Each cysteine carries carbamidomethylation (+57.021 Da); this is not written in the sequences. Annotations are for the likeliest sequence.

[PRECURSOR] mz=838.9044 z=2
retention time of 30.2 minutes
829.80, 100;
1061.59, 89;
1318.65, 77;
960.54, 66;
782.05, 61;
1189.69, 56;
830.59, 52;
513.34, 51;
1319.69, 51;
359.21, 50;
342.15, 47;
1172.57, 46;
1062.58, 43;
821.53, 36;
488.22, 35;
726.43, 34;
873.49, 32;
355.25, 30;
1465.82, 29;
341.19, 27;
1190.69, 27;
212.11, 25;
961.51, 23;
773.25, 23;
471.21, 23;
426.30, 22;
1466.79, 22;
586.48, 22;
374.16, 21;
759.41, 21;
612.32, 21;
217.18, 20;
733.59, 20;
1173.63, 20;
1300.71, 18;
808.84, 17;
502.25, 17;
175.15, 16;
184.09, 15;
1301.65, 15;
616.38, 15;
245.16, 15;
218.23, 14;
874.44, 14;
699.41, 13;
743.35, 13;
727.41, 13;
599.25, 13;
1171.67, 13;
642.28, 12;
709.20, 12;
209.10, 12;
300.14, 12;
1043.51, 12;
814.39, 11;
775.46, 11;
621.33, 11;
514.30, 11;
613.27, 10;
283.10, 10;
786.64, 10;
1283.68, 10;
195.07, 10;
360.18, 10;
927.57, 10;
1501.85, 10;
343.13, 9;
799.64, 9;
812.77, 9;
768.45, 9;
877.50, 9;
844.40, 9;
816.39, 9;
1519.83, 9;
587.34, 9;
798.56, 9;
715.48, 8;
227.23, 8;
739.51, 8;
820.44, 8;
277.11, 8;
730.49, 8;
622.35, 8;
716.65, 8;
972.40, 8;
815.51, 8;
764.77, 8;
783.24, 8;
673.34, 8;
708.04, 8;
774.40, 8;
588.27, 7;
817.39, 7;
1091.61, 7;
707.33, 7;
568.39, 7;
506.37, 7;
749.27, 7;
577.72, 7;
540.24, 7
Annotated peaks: y2 +AK 218.23, y3 +H 355.25, y4 +A 426.30, y5 +S 513.34, y6 +V 612.32, y7 +N 726.43, y8 +F 873.49, y9 +S 960.54, y10 +T 1061.59, y11 +Q 1189.69, y12 +E 1318.65, y13 +F 1465.82, y13 2+ 733.59, y14 2+ +P 782.05, b2 +NP 212.11, b3 +F 359.21, b4 +E 488.22, b5 +Q 616.38, b13 2+ 730.49, y11-H2O 1171.67, y11-NH3 1172.57, y12-H2O 1300.71, b2-NH3 195.07, b3-H2O 341.19, b3-NH3 342.15, b4-NH3 471.21, b5-NH3 599.25, b6-H2O 699.41, a2 184.09, p-H2O 2+ 829.80, b3 isotope 360.18, y5 isotope 514.30, y6 isotope 613.27, y7 isotope 727.41, y8 isotope 874.44, y9 isotope 961.51, y10 isotope 1062.58, y11-NH3 isotope 1173.63, y11 isotope 1190.69, y12 isotope 1319.69, y13 isotope 1466.79
Assignment: NPFEQTSFNVSAHAK, probability 99%
Mods: none
Precursor error: -0.7 ppm
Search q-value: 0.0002
Observed mass: 1675.794 Da
Order not shown by the fragments: A14-K15

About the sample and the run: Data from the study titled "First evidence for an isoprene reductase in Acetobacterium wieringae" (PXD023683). Proteins were cut into peptides with trypsin. Fragmentation: HCD; instrument: Orbitrap Fusion Lumos. Fragment m/z values are accurate only to about 0.5.